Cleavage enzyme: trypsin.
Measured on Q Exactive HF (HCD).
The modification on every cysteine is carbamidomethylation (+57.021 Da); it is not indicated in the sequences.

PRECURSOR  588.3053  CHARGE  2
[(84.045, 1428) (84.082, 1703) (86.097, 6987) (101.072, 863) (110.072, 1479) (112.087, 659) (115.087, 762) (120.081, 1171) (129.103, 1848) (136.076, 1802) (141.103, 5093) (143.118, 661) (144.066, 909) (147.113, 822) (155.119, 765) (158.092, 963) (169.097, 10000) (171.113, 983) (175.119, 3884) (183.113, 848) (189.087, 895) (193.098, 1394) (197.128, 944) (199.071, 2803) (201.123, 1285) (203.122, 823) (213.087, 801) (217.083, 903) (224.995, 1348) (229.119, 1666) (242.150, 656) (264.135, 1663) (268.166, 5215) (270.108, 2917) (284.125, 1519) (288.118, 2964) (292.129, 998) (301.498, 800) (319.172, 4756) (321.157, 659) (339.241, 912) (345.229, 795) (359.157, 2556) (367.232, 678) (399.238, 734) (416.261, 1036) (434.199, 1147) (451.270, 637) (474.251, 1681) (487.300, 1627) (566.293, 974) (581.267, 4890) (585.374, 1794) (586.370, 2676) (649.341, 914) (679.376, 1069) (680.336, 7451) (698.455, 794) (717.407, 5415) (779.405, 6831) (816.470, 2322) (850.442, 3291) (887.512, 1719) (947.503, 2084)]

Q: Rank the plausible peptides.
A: LDPAVVFDGSR
Reliability: 0.99
Lower-ranked matches: nothing close

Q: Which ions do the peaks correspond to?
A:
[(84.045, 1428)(?) (84.082, 1703)(?) (86.097, 6987)(immonium L/I) (101.072, 863)(?) (110.072, 1479)(?) (112.087, 659)(immonium R-NH3) (115.087, 762)(?) (120.081, 1171)(immonium F) (129.103, 1848)(?) (136.076, 1802)(?) (141.103, 5093)(?) (143.118, 661)(?) (144.066, 909)(?) (147.113, 822)(?) (155.119, 765)(?) (158.092, 963)(y(1)-NH3+) (169.097, 10000)(?) (171.113, 983)(?) (175.119, 3884)(y(1)+) (183.113, 848)(?) (189.087, 895)(?) (193.098, 1394)(?) (197.128, 944)(?) (199.071, 2803)(?) (201.123, 1285)(a(2)+) (203.122, 823)(?) (213.087, 801)(?) (217.083, 903)(?) (224.995, 1348)(?) (229.119, 1666)(b(2)+) (242.150, 656)(?) (264.135, 1663)(?) (268.166, 5215)(int. PAV) (270.108, 2917)(?) (284.125, 1519)(int. DPA) (288.118, 2964)(?) (292.129, 998)(?) (301.498, 800)(?) (319.172, 4756)(y(3)+) (321.157, 659)(?) (339.241, 912)(?) (345.229, 795)(?) (359.157, 2556)(?) (367.232, 678)(int. PAVV) (399.238, 734)(?) (416.261, 1036)(?) (434.199, 1147)(y(4)+) (451.270, 637)(?) (474.251, 1681)(y(9)++) (487.300, 1627)(?) (566.293, 974)(?) (581.267, 4890)(y(5)+) (585.374, 1794)(?) (586.370, 2676)(?) (649.341, 914)(?) (679.376, 1069)(?) (680.336, 7451)(y(6)+) (698.455, 794)(?) (717.407, 5415)(?) (779.405, 6831)(y(7)+) (816.470, 2322)(?) (850.442, 3291)(y(8)+) (887.512, 1719)(?) (947.503, 2084)(y(9)+)]
Likely interfering peptide: DTAAVMVAAGLR/2 at m/z 587.82, with b(2)+ 217.083, b(3)+ 288.118, b(4)+ 359.157, y(4)+ 416.261, y(5)+ 487.300, y(6)+ 586.370, y(7)+ 717.407, y(9)+ 887.512